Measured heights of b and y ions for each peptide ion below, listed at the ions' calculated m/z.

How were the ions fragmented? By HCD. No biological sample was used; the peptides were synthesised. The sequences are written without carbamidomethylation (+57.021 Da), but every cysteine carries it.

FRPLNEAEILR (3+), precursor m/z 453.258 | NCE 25
175.119 19 y1
201.147 3 y3^2
288.203 27 y2
301.187 5 y5^2
304.177 17 b2
314.682 16 b5^2
365.708 4 y6^2
379.203 40 b6^2
401.230 3 b3
401.287 58 y3
414.722 15 b7^2
479.243 4 b8^2
514.314 19 b4
527.798 3 y9^2
530.330 100 y4
601.367 38 y5
605.849 1 y10^2
628.357 28 b5
730.409 10 y6
757.399 29 b6
828.436 6 b7
844.452 2 y7
957.479 3 b8

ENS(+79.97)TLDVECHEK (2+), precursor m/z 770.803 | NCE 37
147.113 7 y1
244.093 11 b2
276.155 11 y2
413.214 46 y3
573.245 48 y4
702.288 46 y5
801.356 45 y6
916.383 100 y7
1029.467 35 y8
1130.515 11 y9

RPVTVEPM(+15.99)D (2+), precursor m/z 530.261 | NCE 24
134.045 3 y1
281.080 6 y2
341.698 3 b6^2
353.230 4 b3
378.133 88 y3
390.224 20 b7^2
454.277 2 b4
463.742 18 b8^2
507.176 3 y4
553.346 14 b5
682.388 100 b6
779.441 2 b7
926.476 1 b8

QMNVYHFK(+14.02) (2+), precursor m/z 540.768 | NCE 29
161.128 15 y1
260.106 9 b2
308.197 36 y2
354.197 3 y5^2
374.149 3 b3
411.219 10 y6^2
445.256 35 y3
476.739 3 y7^2
608.319 100 y4
707.388 31 y5
821.430 85 y6
920.408 2 b7
952.471 18 y7

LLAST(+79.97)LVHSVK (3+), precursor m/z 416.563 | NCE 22
147.113 4 y1
227.175 25 b2
235.640 1 y4^2
298.213 2 b3
333.213 4 y3
432.223 2 y7^2
470.272 6 y4
475.739 9 y8^2
511.258 100 y9^2
567.800 33 y10^2
569.341 6 y5
682.425 4 y6
863.439 1 y7
950.471 1 y8

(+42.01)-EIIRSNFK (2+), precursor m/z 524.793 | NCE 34
147.113 73 y1
285.145 34 b2
294.181 33 y2
326.182 2 y5^2
382.724 14 y6^2
398.229 5 b3
408.224 5 y3
439.266 82 y7^2
451.740 2 b7^2
495.256 14 y4
554.330 17 b4
641.362 10 b5
651.357 33 y5
755.405 100 b6
764.441 56 y6
877.525 35 y7
902.473 35 b7

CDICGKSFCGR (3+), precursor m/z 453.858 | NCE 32
175.119 21 y1
232.140 10 y2
270.123 2 y4^2
276.065 37 b2
377.687 8 y6^2
389.149 10 b3
392.171 33 y3
406.198 16 y7^2
486.213 98 y8^2
539.240 36 y4
542.755 17 y9^2
600.268 16 y10^2
626.271 100 y5
754.366 10 y6
811.388 33 y7
971.419 14 y8

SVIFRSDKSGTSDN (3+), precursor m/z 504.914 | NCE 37
133.061 100 y1
187.108 73 b2
248.088 20 y2
300.192 5 b3
335.120 8 y3
436.167 3 y4
533.742 2 y10^2
607.276 24 y11^2
663.818 69 y12^2
690.841 3 b13^2
805.420 13 b7
933.515 8 b8

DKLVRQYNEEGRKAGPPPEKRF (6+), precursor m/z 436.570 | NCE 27
166.086 31 y1
225.645 4 y3^2
244.129 16 b2
290.833 3 y7^3
306.695 4 b5^2
322.187 6 y2
338.692 11 y5^2
357.213 10 b3
370.724 27 b6^2
387.219 48 y6^2
435.745 36 y7^2
447.258 100 y12^3
450.282 24 y3
452.256 29 b7^2
464.256 21 y8^2
490.272 81 y13^3
499.775 8 y9^2
509.277 39 b8^2
533.286 43 y14^3
563.301 7 b14^3
571.301 8 y15^3
573.799 19 b9^2
579.325 12 y4
676.378 58 y5
773.430 33 y6

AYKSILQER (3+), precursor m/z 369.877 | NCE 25
175.119 15 y1
216.614 2 y3^2
235.108 5 b2
273.156 5 y4^2
304.162 25 y2
363.203 4 b3
432.220 100 y3
437.261 28 y7^2
450.235 8 b4
518.793 19 y8^2
545.304 46 y4
563.319 27 b5
658.388 7 y5
676.403 5 b6
745.420 38 y6

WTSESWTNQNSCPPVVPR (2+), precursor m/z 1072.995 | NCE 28
175.119 6 y1
272.172 82 y2
288.134 7 b2
371.240 52 y3
375.166 2 b3
504.209 5 b4
567.361 13 y5
591.241 8 b5
664.414 100 y6
684.838 1 y12^2
777.320 2 b6
824.445 15 y7
878.368 2 b7
911.477 18 y8
929.431 2 y16^2
992.411 2 b8
1025.520 24 y9
1153.578 12 y10
1234.512 2 b10
1267.621 25 y11
1368.669 31 y12
1481.575 7 b12
1554.748 8 y13
1641.780 4 y14

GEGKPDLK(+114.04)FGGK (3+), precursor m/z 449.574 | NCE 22
187.071 18 b2
204.134 2 y2
261.156 7 y3
325.685 2 y5^2
382.227 5 y6^2
408.224 23 y4
470.248 6 b8^2
488.267 15 y8^2
543.783 2 b9^2
552.314 7 y9^2
580.825 100 y10^2
584.267 7 b6
645.346 4 y11^2
650.362 4 y5
697.352 4 b7
975.526 11 y8

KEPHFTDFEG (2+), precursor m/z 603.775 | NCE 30
205.082 17 y2
258.145 15 b2
320.166 4 b5^2
352.150 17 y3
355.198 3 b3
370.690 7 b6^2
428.203 100 b7^2
467.177 2 y4
492.257 30 b4
501.738 57 b8^2
566.259 67 b9^2
568.225 3 y5
639.325 17 b5
715.293 4 y6
740.373 10 b6
852.352 5 y7
855.400 41 b7
949.405 24 y8
1002.468 38 b8
1078.448 2 y9

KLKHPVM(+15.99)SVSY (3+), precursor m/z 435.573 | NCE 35
182.081 100 y1
242.186 4 b2
269.113 37 y2
352.234 3 b6^2
370.281 4 b3
425.752 9 b7^2
469.268 14 b8^2
507.340 5 b4
518.802 6 b9^2
562.318 4 b10^2
703.461 2 b6